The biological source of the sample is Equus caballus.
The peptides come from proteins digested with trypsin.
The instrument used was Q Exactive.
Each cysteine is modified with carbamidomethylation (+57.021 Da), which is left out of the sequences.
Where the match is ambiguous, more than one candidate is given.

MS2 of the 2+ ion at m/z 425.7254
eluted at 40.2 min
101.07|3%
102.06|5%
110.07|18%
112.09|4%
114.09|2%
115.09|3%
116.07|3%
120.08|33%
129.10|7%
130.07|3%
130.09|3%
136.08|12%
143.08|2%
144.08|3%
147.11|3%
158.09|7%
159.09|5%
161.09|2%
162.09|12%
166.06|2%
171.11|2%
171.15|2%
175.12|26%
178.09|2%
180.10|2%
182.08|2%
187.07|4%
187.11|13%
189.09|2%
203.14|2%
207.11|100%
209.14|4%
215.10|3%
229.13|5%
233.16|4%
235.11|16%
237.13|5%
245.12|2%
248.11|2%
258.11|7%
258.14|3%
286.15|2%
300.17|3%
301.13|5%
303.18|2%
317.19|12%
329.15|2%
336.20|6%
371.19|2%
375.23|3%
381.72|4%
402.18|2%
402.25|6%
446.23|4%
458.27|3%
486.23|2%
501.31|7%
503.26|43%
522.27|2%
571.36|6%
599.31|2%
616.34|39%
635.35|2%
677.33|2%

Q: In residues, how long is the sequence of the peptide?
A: Peptide length = 8 residues.

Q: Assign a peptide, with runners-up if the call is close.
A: SFLGEAAR (confidence 99%)

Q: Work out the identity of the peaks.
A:
| m/z | ion |
|---|---|
| 207.11 | a2 |
| 503.26 | y5 |
| 616.34 | y6 |
| 120.08 | F immonium |
| 175.12 | y1 |
| 235.11 | b2 |
| 317.19 | y3 |
| 158.09 | y1-NH3 |
| 258.11 | int(GEA) |
| 102.06 | E immonium |
| 229.13 | y2-NH3 |
| 446.23 | y4 |
| 187.07 | int(GE) |
| 112.09 | R-NH3 immonium |
| 115.09 | int(AA-CO) |
| 300.17 | y3-NH3 |
| 329.15 | int(GEAA) |
| 143.08 | int(AA) |
| 599.31 | y6-NH3 |
| 171.11 | int(LG) |
| 486.23 | y5-NH3 |
| 371.19 | int(LGEA) |

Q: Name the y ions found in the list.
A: y1, y3, y4, y5 and y6.